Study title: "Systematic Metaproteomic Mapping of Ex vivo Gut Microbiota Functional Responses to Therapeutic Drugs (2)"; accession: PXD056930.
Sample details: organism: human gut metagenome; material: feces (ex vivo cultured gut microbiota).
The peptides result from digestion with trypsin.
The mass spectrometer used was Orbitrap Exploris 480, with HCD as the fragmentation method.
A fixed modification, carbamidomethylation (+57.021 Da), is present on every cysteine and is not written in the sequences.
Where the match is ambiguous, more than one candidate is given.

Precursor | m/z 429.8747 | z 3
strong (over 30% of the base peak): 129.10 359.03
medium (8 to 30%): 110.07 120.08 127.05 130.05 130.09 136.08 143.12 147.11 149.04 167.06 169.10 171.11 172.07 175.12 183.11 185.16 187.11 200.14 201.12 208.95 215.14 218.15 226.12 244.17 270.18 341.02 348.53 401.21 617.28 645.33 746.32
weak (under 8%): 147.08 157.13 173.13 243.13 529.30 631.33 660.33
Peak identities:
m/z 147.11: y1 +K
m/z 172.07: b2 +GN
m/z 129.10: y1-H2O
m/z 130.09: y1-NH3
m/z 110.07: H immonium
Putative peptide: GNVNSTHICGTK (low, 60%) or VSMMGSDFSKAK (very low, 10%)
Observed mass: 1286.602 Da